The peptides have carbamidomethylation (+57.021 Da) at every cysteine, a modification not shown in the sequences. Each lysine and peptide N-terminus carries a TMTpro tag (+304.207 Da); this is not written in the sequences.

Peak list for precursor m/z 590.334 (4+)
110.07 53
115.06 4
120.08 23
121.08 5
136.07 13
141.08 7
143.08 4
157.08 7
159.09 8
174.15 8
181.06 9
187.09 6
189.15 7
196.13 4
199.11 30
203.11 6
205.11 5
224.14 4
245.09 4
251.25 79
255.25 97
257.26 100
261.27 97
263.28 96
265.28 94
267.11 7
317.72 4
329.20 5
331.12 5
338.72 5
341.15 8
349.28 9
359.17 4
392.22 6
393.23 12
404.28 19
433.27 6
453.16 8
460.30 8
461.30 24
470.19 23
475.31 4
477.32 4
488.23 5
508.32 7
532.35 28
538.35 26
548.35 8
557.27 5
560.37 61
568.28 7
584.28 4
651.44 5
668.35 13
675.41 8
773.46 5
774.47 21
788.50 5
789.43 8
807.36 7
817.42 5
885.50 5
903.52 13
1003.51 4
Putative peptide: VGVVDEVVPEDQIHSK
ID confidence: very strong
PTMs: only the fixed ones
Monoisotopic mass: 2357.3088 Da
Matched intensity: 22%
Bond coverage: 8 of 15
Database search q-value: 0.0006
Measured neutral mass: 2357.307 Da
Order taken from the database: V4-D5, V7-Q12, S15-K16
Peak identities: 110.07 (immonium H) | 329.20 (y3-H2O++) | 404.28 (b1) | 461.30 (b2) | 470.19 (internal PEDQ) | 538.35 (y2) | 560.37 (b3) | 675.41 (y3) | 774.47 (b5) | 788.50 (y4) | 885.50 (b6-H2O) | 903.52 (b6)

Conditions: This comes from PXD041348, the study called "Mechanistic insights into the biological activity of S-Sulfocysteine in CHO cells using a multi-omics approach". The sample was taken from Cricetulus griseus. Recorded for this sample: run type: fraction series; strain: CHO-K1 GS; material: cells; extract: tryptic peptides, high pH reversed-phase fraction; fraction: fraction 2. The digestion used trypsin. Acquisition was done on timsTOF Pro.